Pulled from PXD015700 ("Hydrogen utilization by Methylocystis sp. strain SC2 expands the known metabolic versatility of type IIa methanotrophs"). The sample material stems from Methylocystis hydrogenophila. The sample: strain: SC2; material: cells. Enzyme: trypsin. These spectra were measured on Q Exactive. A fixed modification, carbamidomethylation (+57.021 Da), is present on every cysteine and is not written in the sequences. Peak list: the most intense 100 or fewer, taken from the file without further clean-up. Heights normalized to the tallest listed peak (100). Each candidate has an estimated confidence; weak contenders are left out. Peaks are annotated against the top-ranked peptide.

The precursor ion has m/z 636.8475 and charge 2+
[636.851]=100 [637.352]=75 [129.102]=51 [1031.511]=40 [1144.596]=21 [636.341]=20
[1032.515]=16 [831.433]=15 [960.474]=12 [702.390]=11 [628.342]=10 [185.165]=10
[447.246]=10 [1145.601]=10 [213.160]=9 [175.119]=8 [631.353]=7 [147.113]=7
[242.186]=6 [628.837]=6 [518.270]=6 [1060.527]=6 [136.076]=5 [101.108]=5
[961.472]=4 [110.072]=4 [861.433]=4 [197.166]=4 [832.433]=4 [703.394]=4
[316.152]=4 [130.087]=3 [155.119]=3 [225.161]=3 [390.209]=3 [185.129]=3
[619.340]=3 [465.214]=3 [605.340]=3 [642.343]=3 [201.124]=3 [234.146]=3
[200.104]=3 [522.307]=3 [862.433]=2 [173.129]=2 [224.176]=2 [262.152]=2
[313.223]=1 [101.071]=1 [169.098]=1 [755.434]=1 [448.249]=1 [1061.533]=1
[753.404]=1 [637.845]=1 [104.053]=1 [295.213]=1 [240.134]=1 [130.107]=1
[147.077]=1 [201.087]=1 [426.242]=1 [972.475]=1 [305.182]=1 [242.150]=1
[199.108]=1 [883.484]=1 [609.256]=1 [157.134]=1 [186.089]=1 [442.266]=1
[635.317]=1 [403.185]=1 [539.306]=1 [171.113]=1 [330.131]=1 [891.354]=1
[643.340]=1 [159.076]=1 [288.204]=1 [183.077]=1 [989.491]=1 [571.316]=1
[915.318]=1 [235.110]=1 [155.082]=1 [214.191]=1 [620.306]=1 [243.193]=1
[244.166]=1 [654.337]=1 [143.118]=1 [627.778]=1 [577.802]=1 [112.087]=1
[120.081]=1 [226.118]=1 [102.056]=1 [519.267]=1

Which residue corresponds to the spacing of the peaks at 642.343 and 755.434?
A gap of 113.091 fits leucine or isoleucine (L/I), residue mass 113.084.

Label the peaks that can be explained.
175.12,y1 +R
262.15,y2 +S
390.21,y3 +Q
518.27,y4 +Q
631.35,y5 +L
702.39,y6 +A
831.43,y7 +E
960.47,y8 +E
1031.51,y9 +A
1144.60,y10 +L
242.19,b2 +KL
313.22,b3 +A
442.27,b4 +E
642.34,b6 +EA
755.43,b7 +L
883.48,b8 +Q
224.18,b2-H2O
225.16,b2-NH3
295.21,b3-H2O
101.11,a1
214.19,a2
628.34,p-NH3++
636.85,p++
157.13,int(LA-CO)
183.08,int(AE-H2O)
185.13,int(LA)
201.09,int(AE)
242.15,int(LQ)
330.13,int(AEE)
101.07,immonium Q
102.06,immonium E
112.09,immonium R-NH3
637.35,p++ isotope
643.34,b6 isotope
703.39,y6 isotope
832.43,y7 isotope
961.47,y8 isotope
1032.52,y9 isotope
1145.60,y10 isotope

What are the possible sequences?
KLAEEALQQSR
Estimated probability: 99%
Lower-ranked matches: none

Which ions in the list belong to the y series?
y1, y2, y3, y4, y5, y6, y7, y8, y9 and y10.

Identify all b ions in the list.
b2, b3, b4, b6, b7 and b8.

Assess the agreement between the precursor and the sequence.
The computed m/z is 636.8490; the error is therefore -2.3 ppm.